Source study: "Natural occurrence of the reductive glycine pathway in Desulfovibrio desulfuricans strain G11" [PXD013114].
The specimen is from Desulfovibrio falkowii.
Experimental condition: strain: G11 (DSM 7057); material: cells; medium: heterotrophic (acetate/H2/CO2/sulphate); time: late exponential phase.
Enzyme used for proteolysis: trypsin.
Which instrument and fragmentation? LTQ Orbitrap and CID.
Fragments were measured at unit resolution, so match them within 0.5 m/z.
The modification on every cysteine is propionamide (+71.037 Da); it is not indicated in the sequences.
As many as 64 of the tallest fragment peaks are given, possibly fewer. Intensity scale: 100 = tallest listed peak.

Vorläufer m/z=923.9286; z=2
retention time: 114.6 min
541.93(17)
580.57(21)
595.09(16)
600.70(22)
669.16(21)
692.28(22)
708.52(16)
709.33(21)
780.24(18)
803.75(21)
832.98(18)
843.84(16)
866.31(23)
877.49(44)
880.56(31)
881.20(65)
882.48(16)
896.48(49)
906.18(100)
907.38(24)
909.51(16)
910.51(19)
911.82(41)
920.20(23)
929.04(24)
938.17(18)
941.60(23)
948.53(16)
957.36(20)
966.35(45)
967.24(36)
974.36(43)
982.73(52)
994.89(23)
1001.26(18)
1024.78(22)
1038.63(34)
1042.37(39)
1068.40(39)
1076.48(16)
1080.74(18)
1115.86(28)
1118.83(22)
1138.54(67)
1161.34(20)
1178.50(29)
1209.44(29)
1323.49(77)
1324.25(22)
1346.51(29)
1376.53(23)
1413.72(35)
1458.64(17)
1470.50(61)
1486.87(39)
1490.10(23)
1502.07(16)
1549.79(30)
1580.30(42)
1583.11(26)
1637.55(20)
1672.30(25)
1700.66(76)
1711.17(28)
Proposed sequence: DGFGFNAATGEYEDLIK 0.99
PTMs: none | Elemental formula: C83H119N19O29 | Monoisotopic mass: 1845.8421 Da | Backbone bonds with an ion: 8 of 16 | Taxon: Desulfovibrio falkowii | Residues the ladder does not order: G2-G4, A8-T9, E11-I16
Assignments:
- 692.28: b(7)-NH3
- 780.24: y(6) or b(8)
- 866.31: y(16)++
- 881.20: b(9)
- 920.20: b(10)-H2O
- 938.17: b(10)
- 966.35: y(8)
- 967.24: y(8) isotope
- 1138.54: y(10)
- 1209.44: y(11)
- 1323.49: y(12)
- 1470.50: y(13)
- 1700.66: b(16)